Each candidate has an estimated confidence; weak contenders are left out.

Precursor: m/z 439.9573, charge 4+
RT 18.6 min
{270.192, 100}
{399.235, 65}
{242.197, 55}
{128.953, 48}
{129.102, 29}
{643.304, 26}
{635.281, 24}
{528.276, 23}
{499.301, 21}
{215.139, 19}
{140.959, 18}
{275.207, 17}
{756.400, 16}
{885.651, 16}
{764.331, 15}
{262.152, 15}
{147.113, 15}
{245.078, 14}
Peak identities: {"147.113": "y(1)", "275.207": "y(2)", "499.301": "y(4)", "756.400": "y(6)", "270.192": "b(2)", "399.235": "b(3)", "528.276": "b(4)", "643.304": "b(5)", "129.102": "y(1)-18", "242.197": "a(2)", "245.078": "ED internal"}
Sequences that fit:
1) RLEEDNDEEQSHKK, probability 99%
Mods: none | Formula: C70H113N23O30 | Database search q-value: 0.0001 | Protein match: DNA-directed RNA polymerase I subunit RPA190 (RPA190, P10964) | Protein positions: 1364-1377 | Order not fixed by the main ion series: R1-L2, N6-E8, E9-Q10, S11-H12

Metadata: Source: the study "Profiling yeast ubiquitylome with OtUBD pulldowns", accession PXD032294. The origin of the sample is Saccharomyces cerevisiae. Recorded for this sample: material: whole cell lysate, affinity pulldown eluate; medium: YPD; time: mid-exponential phase. The digest was prepared with trypsin. The instrument used was Q Exactive.